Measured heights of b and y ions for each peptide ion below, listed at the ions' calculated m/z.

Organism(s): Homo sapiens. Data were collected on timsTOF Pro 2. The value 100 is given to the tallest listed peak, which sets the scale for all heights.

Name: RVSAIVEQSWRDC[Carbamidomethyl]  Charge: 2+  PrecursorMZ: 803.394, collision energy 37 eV
527.330 83 b5
626.398 67 b6
636.256 78 y4
755.441 17 b7
851.346 100 y6

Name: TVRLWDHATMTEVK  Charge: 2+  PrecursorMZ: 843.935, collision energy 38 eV
246.181 88 y2
357.224 84 b3
476.271 97 y4
607.312 80 y5
708.360 100 y6
771.415 69 b6
779.397 22 y7
908.474 62 b7
916.456 50 y8

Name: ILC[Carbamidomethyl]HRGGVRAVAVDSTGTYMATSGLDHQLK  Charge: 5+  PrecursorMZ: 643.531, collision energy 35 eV
320.674 74 y5^2
388.255 29 y3
525.293 73 b9^2
525.314 51 y4
535.285 57 y10^2
560.811 67 b10^2
600.806 55 y11^2
610.346 65 b11^2
640.341 29 y5
645.864 35 b12^2
680.366 43 b5
695.398 82 b13^2
737.388 39 b6
752.912 100 b14^2
753.425 33 y6
761.372 45 y14^2
796.428 43 b15^2
810.447 56 y7
875.462 45 b17^2
893.477 13 b8
897.479 24 y8
925.986 44 b18^2
998.527 27 y9
1007.518 31 b19^2
1047.512 58 y20^2
1069.564 41 y10
1200.604 24 y11

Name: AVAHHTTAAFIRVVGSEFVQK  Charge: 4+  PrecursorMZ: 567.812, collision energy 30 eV
275.171 65 y2
359.685 69 b7^2
374.240 100 y3
379.209 36 b4
504.257 90 b10^2
516.268 70 b5
521.308 49 y4
631.367 97 y11^2
688.383 70 b13^2
704.901 70 y12^2
737.383 52 y6
737.917 69 b14^2
740.420 71 y13^2
775.938 58 y14^2
789.400 28 b8
794.404 35 y7
826.462 55 y15^2
860.437 34 b9
874.466 56 b17^2
876.986 91 y16^2
893.473 36 y8
945.515 63 y17^2
948.000 34 b18^2
992.541 37 y9
997.534 54 b19^2
1014.045 51 y18^2
1276.691 52 b12
1479.832 17 y13

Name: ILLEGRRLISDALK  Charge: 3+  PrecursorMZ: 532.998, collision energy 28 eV
331.234 18 y3
340.259 11 b3
419.767 31 b7^2
469.302 17 b4
533.293 21 y5
633.880 75 b11^2
669.399 100 b12^2
682.425 18 b6
685.909 15 y12^2
725.941 46 b13^2
742.451 12 y13^2
1337.790 16 b12

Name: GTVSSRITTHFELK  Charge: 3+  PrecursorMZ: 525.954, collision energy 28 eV
260.197 10 y2
337.187 30 y5^2
389.239 46 y3
520.778 21 b10^2
536.308 26 y4
594.312 34 b11^2
616.343 18 y10^2
658.833 58 b12^2
659.859 100 y11^2
673.367 17 y5
701.394 23 b7
709.394 69 y12^2
715.375 22 b13^2
759.917 14 y13^2
774.414 27 y6
802.442 25 b8
875.462 22 y7
903.489 20 b9
1040.548 19 b10
1417.780 2 y12

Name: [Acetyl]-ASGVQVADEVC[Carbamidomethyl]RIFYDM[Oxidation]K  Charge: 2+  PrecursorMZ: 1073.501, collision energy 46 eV
258.108 100 b3
294.148 75 y2
357.177 51 b4
409.175 10 y3
572.238 82 y4
584.304 46 b6
655.341 23 b7
719.307 74 y5
770.368 57 b8
832.391 53 y6
988.492 19 y7
998.479 9 b10
1148.523 37 y8
1247.591 78 y9
1562.698 55 y12
1574.763 20 b14

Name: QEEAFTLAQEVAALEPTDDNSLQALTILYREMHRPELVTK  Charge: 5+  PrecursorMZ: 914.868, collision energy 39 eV
458.188 87 b4
605.257 88 b5
706.304 73 b6
819.388 56 b7
890.425 43 b8
1018.484 100 b9
1099.609 79 y18^2
1147.527 20 b10
1246.595 65 b11
1317.632 46 b12
1371.716 60 y23^2
1388.669 55 b13
1535.287 50 y26^2
1630.796 19 b15

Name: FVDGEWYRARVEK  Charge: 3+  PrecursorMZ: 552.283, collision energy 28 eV
247.144 2 b2
362.171 3 b3
375.224 1 y3
379.735 2 y6^2
461.267 2 y7^2
531.325 2 y4
554.307 2 y8^2
602.362 3 y5
618.828 2 y9^2
640.812 11 b10^2
647.339 23 y10^2
690.346 3 b11^2
704.852 100 y11^2
754.386 34 y12^2
754.868 4 b12^2
1107.606 1 y8